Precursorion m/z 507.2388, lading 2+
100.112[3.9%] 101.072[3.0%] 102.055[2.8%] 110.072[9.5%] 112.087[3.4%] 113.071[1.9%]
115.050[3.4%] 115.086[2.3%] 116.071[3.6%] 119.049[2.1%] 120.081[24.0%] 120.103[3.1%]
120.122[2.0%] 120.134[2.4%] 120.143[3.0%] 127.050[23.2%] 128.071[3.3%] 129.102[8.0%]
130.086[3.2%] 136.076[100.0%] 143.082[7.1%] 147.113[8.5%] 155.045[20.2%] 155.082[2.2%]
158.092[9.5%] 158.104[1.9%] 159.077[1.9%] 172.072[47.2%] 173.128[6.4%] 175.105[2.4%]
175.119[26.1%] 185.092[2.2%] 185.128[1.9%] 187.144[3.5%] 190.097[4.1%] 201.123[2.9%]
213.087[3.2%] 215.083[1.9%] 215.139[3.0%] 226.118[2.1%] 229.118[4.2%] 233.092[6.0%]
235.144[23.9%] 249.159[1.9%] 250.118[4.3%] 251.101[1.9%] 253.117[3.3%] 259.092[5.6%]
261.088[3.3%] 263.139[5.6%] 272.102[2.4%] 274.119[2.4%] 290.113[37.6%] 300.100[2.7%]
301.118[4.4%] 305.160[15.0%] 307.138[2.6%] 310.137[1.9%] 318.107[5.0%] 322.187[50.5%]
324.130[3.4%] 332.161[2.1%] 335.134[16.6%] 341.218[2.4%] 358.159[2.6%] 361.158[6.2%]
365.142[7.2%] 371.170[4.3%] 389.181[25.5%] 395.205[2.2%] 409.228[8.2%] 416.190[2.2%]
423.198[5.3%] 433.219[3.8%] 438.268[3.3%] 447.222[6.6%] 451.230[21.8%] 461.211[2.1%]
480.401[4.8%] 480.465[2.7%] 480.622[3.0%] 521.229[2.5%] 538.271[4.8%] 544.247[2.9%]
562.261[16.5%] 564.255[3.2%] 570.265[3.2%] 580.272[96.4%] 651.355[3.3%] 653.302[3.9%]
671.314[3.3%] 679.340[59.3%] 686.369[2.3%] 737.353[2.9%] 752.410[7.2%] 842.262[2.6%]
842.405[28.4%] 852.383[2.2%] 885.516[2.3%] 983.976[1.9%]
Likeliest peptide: GNYVEEFR
ID confidence: almost certain, 99%
Molecular formula: C45H64N12O15 | Calculated monoisotopic mass: 1012.4614 Da | Mass error: +1.6 ppm | Intensity explained: 64% | Bond coverage: 6 of 7 | Organism: Drosophila melanogaster | Stretches of unproven order: G1-N2
Labelled peaks:
mz,ion
175.119,y1
322.187,y2
451.230,y3
580.272,y4
679.340,y5
842.405,y6
172.072,b2
335.134,b3
158.092,y1-NH3
305.160,y2-NH3
433.219,y3-H2O
562.261,y4-H2O
155.045,b2-NH3
318.107,b3-NH3
416.190,b4-H2O
307.138,a3
201.123,internal VE-CO
229.118,internal VE
235.144,internal YV-CO
259.092,internal EE
263.139,internal YV
358.159,internal VEE
102.055,imm. E
112.087,imm. R-NH3
120.081,imm. F
136.076,imm. Y

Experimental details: Source species: Drosophila melanogaster. Proteins were subjected to digestion with trypsin. The instrument in this experiment was Q Exactive; ions were fragmented by HCD.